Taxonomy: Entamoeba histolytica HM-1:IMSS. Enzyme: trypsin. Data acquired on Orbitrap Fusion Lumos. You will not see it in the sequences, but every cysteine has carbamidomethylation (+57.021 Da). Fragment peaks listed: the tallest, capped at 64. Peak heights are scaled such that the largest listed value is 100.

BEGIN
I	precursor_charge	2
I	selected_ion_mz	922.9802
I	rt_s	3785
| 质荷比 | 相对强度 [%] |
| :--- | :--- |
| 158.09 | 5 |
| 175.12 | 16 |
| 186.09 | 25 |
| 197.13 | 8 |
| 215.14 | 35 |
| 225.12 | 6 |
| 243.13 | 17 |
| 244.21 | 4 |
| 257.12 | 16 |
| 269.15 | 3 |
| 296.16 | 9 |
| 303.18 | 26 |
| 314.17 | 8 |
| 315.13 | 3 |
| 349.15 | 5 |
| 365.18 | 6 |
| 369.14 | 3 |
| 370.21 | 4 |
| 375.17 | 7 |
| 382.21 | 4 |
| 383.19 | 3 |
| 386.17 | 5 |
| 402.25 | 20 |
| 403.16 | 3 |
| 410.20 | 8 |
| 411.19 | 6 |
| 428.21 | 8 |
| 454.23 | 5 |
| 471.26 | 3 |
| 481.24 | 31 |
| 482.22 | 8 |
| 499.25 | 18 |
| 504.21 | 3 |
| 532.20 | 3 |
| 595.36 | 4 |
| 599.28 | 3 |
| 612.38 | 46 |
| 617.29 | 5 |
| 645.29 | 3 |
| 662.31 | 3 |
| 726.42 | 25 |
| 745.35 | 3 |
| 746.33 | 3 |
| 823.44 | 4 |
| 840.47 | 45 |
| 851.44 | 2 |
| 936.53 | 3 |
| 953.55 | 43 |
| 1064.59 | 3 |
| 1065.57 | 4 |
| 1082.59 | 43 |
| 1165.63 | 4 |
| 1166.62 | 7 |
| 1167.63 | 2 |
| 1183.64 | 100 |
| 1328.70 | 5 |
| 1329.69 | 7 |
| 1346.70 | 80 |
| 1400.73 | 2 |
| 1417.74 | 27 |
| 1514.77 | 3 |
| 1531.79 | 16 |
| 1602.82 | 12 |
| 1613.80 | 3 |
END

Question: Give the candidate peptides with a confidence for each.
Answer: EIANAYTELNNPIVQR [confident]

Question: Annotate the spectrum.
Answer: 158.09 [y1-NH3]; 175.12 [y1]; 186.09 [int. AN]; 215.14 [a2]; 225.12 [b2-H2O]; 243.13 [b2]; 257.12 [int. ANA]; 296.16 [b3-H2O]; 303.18 [y2]; 314.17 [b3]; 349.15 [int. NAY]; 370.21 [int. IANA]; 402.25 [y3]; 410.20 [b4-H2O]; 411.19 [b4-NH3]; 428.21 [b4]; 471.26 [a5]; 481.24 [b5-H2O]; 482.22 [b5-NH3]; 499.25 [b5]; 595.36 [y5-NH3]; 612.38 [y5]; 645.29 [b6-NH3]; 662.31 [b6]; 726.42 [y6]; 745.35 [b7-H2O]; 746.33 [b7-NH3]; 823.44 [y7-NH3]; 840.47 [y7]; 936.53 [y8-NH3]; 953.55 [y8]; 1064.59 [y9-H2O]; 1065.57 [y9-NH3]; 1082.59 [y9]; 1165.63 [y10-H2O]; 1166.62 [y10-NH3]; 1183.64 [y10]; 1328.70 [y11-H2O]; 1329.69 [y11-NH3]; 1346.70 [y11]; 1400.73 [y12-NH3]; 1417.74 [y12]; 1514.77 [y13-NH3]; 1531.79 [y13]; 1602.82 [y14]

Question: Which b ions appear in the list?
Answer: b2, b3, b4, b5 and b6.

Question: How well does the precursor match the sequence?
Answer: m/z (calc) = 922.9787; error = +1.6 ppm.

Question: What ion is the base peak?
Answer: m/z 1183.64 is due to y10, that is, the last 10 residues (TELNNPIVQR), charge 1+.

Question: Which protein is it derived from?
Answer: Lysine--tRNA ligase (EHI_047810, C4M7X2), residues 480 to 495.